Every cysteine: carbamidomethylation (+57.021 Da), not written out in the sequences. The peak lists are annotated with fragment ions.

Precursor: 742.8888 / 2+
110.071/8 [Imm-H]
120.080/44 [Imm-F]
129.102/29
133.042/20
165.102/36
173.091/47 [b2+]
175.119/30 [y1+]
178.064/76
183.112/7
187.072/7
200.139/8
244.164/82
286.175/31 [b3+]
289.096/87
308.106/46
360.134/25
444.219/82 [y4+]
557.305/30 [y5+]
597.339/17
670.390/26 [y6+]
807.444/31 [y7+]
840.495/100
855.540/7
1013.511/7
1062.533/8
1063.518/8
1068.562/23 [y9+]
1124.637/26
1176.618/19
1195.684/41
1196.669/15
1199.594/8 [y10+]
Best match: TAIMNFHLLPGDR (99%)
Chemical formula: C66H105N19O18S; Share of listed intensity explained: 35%; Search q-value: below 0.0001; Protein: Transcriptional regulator, GntR family (PP_3649, Q88GR9); Location: 29-41; Taxon: Pseudomonas putida; Observed mass: 1483.763 Da

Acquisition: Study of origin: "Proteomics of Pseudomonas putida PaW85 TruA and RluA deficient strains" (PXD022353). The sample was prepared from Pseudomonas putida KT2440. Sample conditions: strain: PaW85 (KT2440 isogenic); material: whole cells; genotype: truA deletion; medium: M9 glucose + casamino acids; time: mid-log phase. The peptides come from proteins digested with trypsin. MS used: LTQ Orbitrap XL.